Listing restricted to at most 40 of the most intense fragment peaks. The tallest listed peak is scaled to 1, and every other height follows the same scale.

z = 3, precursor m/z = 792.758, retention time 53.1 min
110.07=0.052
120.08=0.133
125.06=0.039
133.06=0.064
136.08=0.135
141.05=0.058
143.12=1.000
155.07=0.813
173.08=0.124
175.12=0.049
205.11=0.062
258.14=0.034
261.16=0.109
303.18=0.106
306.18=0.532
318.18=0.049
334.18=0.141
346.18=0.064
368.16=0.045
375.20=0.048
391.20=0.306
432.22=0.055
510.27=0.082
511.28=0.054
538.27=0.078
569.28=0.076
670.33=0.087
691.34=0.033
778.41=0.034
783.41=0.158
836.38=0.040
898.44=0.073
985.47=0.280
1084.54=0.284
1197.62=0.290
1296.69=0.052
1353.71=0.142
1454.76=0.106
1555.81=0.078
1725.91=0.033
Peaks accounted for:
- 175.12: y1 +R
- 303.18: y2 +Q
- 432.22: y3 +E
- 569.28: y4 +H
- 670.33: y5 +T
- 783.41: y6 +L
- 898.44: y7 +D
- 985.47: y8 +S
- 1084.54: y9 +V
- 1197.62: y10 +I
- 1296.69: y11 +V
- 1353.71: y12 +G
- 1454.76: y13 +T
- 1555.81: y14 +T
- 778.41: y14²⁺
- 1725.91: y16 +GL
- 334.18: b2 +(+57.02)-LY
- 391.20: b3 +G
- 538.27: b4 +F
- 143.12: a1
- 306.18: a2
- 510.27: a4
- 258.14: int(TGV)
- 261.16: int(FL)
- 318.18: int(GFL)
- 368.16: int(YGF)
- 375.20: int(GFLG)
- 110.07: imm. H
- 120.08: imm. F
- 136.08: imm. Y
Peptide matches:
1) (+57.02)-LYGFLGLTTGVIVSDLTHEQR | leaning

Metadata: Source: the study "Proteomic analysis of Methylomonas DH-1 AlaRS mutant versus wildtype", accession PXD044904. The sample was obtained from Methylomonas sp. The study asks why a single-point mutation (L219M) in alanyl-tRNA synthetase raises lactate tolerance in the methanotroph Methylomonas sp. DH-1. Whole-cell proteomes of strains carrying wild-type AlaRS or AlaRS L219M were compared under normal growth and lactate stress. Sample details: strain: DH-1; material: cells; medium: nitrate mineral salts medium with 20% methane. The peptides result from digestion with trypsin. Fragmentation: HCD; instrument: Q Exactive Plus.